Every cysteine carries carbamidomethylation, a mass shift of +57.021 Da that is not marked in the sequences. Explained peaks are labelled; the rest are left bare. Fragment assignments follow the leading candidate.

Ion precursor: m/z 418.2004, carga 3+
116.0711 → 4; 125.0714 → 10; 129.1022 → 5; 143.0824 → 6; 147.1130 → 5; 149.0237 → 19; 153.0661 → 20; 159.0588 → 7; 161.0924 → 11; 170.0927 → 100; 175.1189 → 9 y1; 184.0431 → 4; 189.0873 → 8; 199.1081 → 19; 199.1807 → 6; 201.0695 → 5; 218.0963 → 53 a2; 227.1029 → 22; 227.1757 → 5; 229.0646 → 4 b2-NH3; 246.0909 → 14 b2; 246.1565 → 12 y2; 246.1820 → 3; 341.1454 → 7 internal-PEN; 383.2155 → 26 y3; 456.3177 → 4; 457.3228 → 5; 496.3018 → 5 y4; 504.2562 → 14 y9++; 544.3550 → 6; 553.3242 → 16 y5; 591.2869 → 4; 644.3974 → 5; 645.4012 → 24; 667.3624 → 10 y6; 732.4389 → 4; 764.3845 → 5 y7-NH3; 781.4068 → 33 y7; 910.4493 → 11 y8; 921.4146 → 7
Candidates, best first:
1. NMPENNGLHAR, probability 0.99
Theoretical neutral mass: 1251.5779 Da; Precursor mass error: +1.2 ppm; Intensity explained: 41%; Neutral mass: 1251.579 Da; Residues whose order the peaks leave open: N1-M2

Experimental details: Species of origin: Homo sapiens. Note that fragmentation was by HCD.